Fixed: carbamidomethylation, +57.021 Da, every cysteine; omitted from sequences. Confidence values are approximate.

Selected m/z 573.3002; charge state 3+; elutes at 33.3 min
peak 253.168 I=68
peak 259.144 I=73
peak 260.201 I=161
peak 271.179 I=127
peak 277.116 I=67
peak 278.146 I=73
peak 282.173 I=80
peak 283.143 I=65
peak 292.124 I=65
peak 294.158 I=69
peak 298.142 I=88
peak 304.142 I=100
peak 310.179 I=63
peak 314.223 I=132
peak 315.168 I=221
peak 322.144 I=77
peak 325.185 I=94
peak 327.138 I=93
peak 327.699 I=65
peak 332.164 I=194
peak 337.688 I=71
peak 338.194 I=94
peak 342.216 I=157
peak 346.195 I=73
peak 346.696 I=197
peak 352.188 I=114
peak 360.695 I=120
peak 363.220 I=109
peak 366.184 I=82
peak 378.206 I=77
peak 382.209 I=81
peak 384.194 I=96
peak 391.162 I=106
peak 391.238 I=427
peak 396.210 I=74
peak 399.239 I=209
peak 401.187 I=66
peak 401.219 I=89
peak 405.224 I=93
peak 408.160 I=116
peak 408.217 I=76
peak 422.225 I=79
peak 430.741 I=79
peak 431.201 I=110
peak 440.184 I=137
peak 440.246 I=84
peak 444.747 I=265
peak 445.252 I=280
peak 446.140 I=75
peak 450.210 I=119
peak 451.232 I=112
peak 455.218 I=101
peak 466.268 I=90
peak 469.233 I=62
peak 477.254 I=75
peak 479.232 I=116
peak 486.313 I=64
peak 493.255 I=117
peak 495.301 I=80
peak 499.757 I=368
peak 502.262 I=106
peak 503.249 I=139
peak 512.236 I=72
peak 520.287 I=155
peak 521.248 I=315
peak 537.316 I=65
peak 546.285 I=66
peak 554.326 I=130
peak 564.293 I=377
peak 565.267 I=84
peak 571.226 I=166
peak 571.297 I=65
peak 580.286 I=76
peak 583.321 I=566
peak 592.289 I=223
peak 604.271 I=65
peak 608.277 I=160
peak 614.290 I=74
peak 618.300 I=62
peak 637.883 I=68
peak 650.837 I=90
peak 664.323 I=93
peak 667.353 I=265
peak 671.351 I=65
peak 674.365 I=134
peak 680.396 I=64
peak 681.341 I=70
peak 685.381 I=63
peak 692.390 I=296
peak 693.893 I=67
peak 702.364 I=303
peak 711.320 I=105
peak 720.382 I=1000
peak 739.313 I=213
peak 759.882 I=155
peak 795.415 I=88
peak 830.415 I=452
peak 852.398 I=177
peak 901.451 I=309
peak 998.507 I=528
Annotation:
* 260.20 = y2
* 391.24 = y3
* 520.29 = y4
* 667.35 = y5
* 830.42 = y6
* 901.45 = y7
* 451.23 = y7²⁺
* 998.51 = y8
* 499.76 = y8²⁺
* 759.88 = y14²⁺
* 271.18 = b3
* 342.22 = b4
* 399.24 = b5
* 583.32 = b7
* 720.38 = b8
* 360.70 = b8²⁺
* 444.75 = b10²⁺
* 664.32 = b13²⁺
* 502.26 = y4-H2O
* 503.25 = y4-NH3
* 253.17 = b3-H2O
* 325.19 = b4-NH3
* 382.21 = b5-NH3
* 702.36 = b8-H2O
* 352.19 = b8-NH3²⁺
* 692.39 = a8
* 332.16 = internal PAY
* 408.16 = internal FEM
* 440.18 = internal YFE
* 479.23 = internal PAYF
* 521.25 = internal FEMI
* 571.23 = internal YFEM
* 608.28 = internal PAYFE
* 739.31 = internal PAYFEM
* 445.25 = b10²⁺ iso1
Peptide matches:
#1 KAAAGPSHPAYFEMIK (0.99)
Elemental formula: C79H120N20O21S | Calculated mass: 1716.8658 Da | Matched intensity: 58% | Cleavages seen: 12 of 15 | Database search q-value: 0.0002 | Measured neutral mass: 1716.879 Da | Residues whose order the peaks leave open: K1-A2, P6-S7, I15-K16

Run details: The sample material stems from Hordeum vulgare. Experimental condition: strain: Morex. Proteins were cut into peptides with trypsin. Spectra from maXis.